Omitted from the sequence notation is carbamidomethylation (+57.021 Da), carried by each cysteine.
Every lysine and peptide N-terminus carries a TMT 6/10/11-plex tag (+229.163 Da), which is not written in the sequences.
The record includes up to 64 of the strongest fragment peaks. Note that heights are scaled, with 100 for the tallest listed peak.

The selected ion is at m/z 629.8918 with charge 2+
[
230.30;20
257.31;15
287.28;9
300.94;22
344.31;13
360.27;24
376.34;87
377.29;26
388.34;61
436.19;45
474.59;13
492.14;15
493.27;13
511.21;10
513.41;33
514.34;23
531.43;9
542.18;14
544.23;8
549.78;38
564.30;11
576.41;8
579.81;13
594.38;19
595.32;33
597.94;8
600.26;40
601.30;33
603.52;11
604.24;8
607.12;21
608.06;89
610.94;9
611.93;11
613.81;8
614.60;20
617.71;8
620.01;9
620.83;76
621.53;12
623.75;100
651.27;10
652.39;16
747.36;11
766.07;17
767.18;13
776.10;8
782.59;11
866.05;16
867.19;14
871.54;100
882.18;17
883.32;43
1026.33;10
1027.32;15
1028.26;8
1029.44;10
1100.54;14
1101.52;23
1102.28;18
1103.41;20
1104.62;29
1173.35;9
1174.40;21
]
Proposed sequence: GTPPLSTK (confidence 90%)
Precursor error: -0.6 ppm
Matched intensity: 33%
Bond coverage: 5 of 7
Protein match: Protocadherin gamma A6 (Pcdhga6, Q91XY2)
Precursor neutral mass: 1257.769 Da
What each peak is: 287.28 b1 | 360.27 a2 | 376.34 y1 | 377.29 y1+i | 388.34 b2 | 436.19 y6²⁺ | 564.30 y3 | 620.83 precursor-H2O²⁺ | 782.59 b6 | 871.54 y6 | 883.32 b7

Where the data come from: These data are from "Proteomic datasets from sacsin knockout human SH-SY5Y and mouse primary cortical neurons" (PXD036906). Sampled organism(s): Mus musculus. Protein cleavage by trypsin. Fragmentation technique: CID. Fragment m/z values are accurate only to about 0.5.